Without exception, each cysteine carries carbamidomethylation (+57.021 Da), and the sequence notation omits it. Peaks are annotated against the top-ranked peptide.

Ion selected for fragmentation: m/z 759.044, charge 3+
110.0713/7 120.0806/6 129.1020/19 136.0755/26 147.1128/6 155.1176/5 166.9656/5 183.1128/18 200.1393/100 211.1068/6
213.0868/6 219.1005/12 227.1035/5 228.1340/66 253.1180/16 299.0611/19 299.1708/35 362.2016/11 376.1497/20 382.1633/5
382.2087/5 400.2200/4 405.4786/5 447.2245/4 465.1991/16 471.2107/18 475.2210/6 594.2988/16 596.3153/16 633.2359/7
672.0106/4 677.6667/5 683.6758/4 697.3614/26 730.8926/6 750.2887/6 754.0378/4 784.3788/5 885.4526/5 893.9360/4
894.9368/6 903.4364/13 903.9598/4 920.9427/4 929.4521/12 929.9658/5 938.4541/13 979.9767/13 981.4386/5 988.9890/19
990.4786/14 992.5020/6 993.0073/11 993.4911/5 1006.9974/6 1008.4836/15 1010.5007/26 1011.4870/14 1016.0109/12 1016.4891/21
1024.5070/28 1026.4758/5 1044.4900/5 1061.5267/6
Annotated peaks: y1 (147.11), y3 (362.20), y5 (596.32), y6 (697.36), y9 (1010.50), y16++ (938.45), y17++ (988.99), y18++ (1024.51), b2 (228.13), b3 (299.17), b4 (400.22), y1-H2O (129.10), y15-H2O++ (893.94), y16-H2O++ (929.45), y17-H2O++ (979.98), y18-CH4SO++ (992.50), b2-NH3 (211.11), b4-H2O (382.21), a2 (200.14), internal PE (227.10), H immonium (110.07), F immonium (120.08), y18-CH4SO++ isotope (993.01)
Peptide matches:
1. NLATAFM[+15.9949]IIHHPESTPHQSK: 0.90
Modified residues: oxidation on M7; Monoisotopic mass: 2274.1215 Da; Share of listed intensity explained: 54%; Organism: Homo sapiens; Measured neutral mass: 2274.110 Da

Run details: Biological source: Homo sapiens. Proteins were digested with trypsin. Fragment ions were generated by HCD.